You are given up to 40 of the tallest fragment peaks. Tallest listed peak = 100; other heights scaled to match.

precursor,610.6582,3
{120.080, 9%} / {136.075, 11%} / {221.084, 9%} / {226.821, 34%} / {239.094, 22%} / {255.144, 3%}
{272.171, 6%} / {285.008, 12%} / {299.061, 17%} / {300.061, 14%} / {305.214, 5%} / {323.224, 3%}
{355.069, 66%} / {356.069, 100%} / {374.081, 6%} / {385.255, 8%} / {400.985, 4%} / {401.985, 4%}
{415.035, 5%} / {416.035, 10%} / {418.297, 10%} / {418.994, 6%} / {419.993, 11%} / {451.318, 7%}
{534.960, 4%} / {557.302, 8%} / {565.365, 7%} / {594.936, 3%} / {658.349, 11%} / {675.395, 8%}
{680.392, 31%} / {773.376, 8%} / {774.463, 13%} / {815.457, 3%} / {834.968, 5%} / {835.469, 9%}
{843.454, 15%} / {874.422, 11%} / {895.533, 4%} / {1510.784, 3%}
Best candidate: (tmtpro)-LFDYLTDTGN(deam)LPR
ID confidence: 0.98
Modified residues: a TMTpro tag on the N-terminus and deamidation on N10
Chemical formula: C77[13C]7H129N17[15N]2O26
Theoretical neutral mass: 1828.9532 Da
Share of listed intensity explained: 28%
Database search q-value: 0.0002
Stretches of unproven order: G9-N10, P12-R13
Matched peaks: 120.080 [immonium F], 136.075 [immonium Y], 255.144 [y2-NH3+], 272.171 [y2+], 305.214 [tag ion], 385.255 [y3+], 418.297 [b1+], 557.302 [y5+], 565.365 [b2+], 658.349 [y6+], 680.392 [b3+], 773.376 [y7+], 815.457 [a4+], 843.454 [b4+], 874.422 [y8+]

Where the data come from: Digestion was done with trypsin. The measurements were made on Orbitrap Fusion Lumos.